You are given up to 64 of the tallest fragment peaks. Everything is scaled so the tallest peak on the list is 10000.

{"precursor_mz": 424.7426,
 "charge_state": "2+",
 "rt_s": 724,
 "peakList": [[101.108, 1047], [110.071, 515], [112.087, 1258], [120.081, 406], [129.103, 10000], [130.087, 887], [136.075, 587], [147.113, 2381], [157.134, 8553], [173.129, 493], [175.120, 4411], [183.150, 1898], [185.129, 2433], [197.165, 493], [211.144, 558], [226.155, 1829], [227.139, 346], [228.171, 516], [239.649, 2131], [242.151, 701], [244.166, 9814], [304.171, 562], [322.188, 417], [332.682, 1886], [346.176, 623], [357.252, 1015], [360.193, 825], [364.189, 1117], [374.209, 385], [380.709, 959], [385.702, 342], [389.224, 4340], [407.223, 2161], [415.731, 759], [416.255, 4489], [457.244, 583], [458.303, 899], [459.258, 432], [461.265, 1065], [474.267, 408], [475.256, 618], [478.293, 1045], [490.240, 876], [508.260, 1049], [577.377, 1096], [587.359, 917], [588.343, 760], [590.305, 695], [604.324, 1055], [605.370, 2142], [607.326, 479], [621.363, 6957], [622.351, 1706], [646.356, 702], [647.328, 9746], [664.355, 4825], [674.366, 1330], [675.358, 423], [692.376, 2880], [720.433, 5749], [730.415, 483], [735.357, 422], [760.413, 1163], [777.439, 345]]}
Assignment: ALGEFRR, confident, 99%
PTMs: none
Calculated monoisotopic mass: 847.4664 Da
Cleavages seen: 5 of 6
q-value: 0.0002
Protein: Sec-independent protein translocase protein TatB homolog (tatB, Q72D87)
Protein positions: 35-41
Measured neutral mass: 847.471 Da
Residues the ladder does not order: F5-R6
What each peak is:
647.33: y5-NH3
157.13: a2
664.36: y5
175.12: y1
389.22: y6 2+
185.13: b2
332.68: y5 2+
674.37: b6
112.09: imm(R-NH3)
760.41: y6-NH3
461.27: y3-NH3
478.29: y3
380.71: y6-NH3 2+
490.24: GEFR internal
242.15: b3
590.31: y4-NH3
304.17: y4 2+
120.08: imm(F)
777.44: y6
Probably co-isolated: KVYTLPK/2 at m/z 424.77, with y1 147.11, b2 228.17, y2 244.17, y3 357.25, y4 458.30, b5 605.37, y5 621.36, y6 720.43

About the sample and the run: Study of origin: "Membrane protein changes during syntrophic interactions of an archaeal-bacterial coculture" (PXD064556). The study's record names Nitratidesulfovibrio vulgaris str. Hildenborough and Methanococcus maripaludis S2. Stationary-phase cells pelleted, washed, sonicated in Tris; 100 µg protein reduced, alkylated and trypsin-digested by protein aggregation capture; peptides analysed by EASY nanoLC1000 with Orbitrap Exploris 480 MS/MS, label-free. The sample: material: whole cells; medium: CCMA medium, anaerobic, 37 °C; time: stationary phase. The enzyme used for digestion was trypsin. Spectra from Orbitrap Exploris 480, fragmentation method HCD.